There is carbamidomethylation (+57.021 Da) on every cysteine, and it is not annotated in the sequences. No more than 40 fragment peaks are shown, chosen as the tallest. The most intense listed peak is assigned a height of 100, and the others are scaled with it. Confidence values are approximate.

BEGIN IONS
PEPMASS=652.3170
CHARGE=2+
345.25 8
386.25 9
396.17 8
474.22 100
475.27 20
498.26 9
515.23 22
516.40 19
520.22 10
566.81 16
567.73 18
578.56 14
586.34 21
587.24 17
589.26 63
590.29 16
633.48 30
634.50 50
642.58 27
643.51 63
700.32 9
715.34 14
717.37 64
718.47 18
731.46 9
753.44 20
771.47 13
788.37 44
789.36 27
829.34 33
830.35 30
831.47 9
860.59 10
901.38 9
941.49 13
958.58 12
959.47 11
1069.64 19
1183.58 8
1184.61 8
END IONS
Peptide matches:
1) FSQ(-17.03)GLAQDPTTR [65%]
Observed mass: 1302.619 Da
Peaks accounted for:
y4 474.22
y4 iso1 475.27
b5-H2O 498.26
y5 589.26
y5 iso1 590.29
parent-H2O^2 643.51
y6-NH3 700.32
b7 715.34
y6 717.37
y6 iso1 718.47
y7 788.37
y7 iso1 789.36
y8 901.38
y9-NH3 941.49
y9 958.58
y10 1069.64

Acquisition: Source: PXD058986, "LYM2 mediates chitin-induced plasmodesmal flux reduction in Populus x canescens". Sample source (organism): Populus tremula x Populus alba. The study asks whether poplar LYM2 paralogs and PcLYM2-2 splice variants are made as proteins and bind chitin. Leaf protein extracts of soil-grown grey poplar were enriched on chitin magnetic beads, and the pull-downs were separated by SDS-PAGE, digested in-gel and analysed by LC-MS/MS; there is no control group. Leaf extract chitin magnetic-bead pull-down, SDS-PAGE, excised gel region in-gel trypsin digest, C18 stage tip; nanoLC on Acclaim PepMap RSLC, Orbitrap Velos Pro, data-dependent top15 CID in ion trap (MaxQuant peak lists). Enzymatic digestion was performed using trypsin. The data come from LTQ Orbitrap Velos. Expect fragment mass errors of up to 0.5 m/z.